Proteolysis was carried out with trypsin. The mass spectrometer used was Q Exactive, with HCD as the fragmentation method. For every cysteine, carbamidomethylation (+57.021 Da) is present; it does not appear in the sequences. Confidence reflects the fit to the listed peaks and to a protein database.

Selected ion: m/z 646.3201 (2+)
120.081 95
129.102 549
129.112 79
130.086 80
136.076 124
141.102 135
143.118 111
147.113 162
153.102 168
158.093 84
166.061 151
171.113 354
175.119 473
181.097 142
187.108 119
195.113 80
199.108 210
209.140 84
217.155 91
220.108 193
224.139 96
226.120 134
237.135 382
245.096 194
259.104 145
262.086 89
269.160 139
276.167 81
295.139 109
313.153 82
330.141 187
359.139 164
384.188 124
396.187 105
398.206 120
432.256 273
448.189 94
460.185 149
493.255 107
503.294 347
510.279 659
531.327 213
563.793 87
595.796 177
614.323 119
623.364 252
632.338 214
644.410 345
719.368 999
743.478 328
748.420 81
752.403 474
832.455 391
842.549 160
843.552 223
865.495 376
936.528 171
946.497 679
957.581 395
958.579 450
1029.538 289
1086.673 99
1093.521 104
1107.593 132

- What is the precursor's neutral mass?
  1290.626 Da, obtained as 2 × (m/z − 1.00728).

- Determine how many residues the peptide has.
  Length: 12 residues.

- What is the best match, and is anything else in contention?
  TPM[+15.9949]NISEAGISR [99%]

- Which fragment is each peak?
  y1 +R (175.119); y4 +GIS (432.256); y5 +A (503.294); y6 +E (632.338); y7 +S (719.368); y8 +I (832.455); y9 +N (946.497); y10 +M[+15.9949] (1093.521); y11++ +P (595.796); b2 +TP (199.108); b4 +M[+15.9949]N (460.185); y1-NH3 (158.093); y6-H2O (614.323); y10-CH4SO (1029.538); y11-CH4SO++ (563.793); b2-H2O (181.097); b4-CH4SO (396.187); a2 (171.113); internal PM[+15.9949]N (359.139)

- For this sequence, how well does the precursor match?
  Calculated m/z: 646.3192; error: +1.4 ppm.